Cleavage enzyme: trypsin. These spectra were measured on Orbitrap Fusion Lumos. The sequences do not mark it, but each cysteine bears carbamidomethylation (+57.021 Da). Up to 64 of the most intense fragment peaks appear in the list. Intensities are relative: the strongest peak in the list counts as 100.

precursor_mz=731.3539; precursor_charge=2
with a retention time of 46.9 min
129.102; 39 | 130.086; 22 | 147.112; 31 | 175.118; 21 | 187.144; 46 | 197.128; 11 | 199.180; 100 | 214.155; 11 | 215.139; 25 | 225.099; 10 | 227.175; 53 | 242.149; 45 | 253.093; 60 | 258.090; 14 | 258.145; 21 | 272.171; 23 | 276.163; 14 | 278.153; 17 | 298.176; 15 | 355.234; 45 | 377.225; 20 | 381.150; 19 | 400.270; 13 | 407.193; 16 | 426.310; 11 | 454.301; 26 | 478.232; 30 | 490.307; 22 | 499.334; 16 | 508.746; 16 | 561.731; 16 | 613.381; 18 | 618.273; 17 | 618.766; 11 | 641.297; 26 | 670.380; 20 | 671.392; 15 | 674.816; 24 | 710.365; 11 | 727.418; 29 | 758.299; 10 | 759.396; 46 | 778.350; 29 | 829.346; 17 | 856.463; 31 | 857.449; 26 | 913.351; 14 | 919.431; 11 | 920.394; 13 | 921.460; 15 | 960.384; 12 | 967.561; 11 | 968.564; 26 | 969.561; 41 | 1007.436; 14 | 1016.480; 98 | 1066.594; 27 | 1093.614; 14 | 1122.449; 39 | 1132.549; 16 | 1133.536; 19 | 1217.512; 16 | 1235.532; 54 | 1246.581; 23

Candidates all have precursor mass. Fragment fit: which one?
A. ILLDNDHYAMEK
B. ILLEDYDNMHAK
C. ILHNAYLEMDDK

ILLDNDHYAMEK (A).

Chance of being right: 0.99
Identified fragments: 147.112 is y(1) | 407.193 is y(3) | 478.232 is y(4) | 641.297 is y(5) | 778.350 is y(6) | 1007.436 is y(8) | 1122.449 is y(9) | 561.731 is y(9)++ | 1235.532 is y(10) | 618.273 is y(10)++ | 674.816 is y(11)++ | 227.175 is b(2) | 129.102 is y(1)-H2O | 130.086 is y(1)-NH3 | 258.145 is y(2)-H2O | 1217.512 is y(10)-H2O | 199.180 is a(2)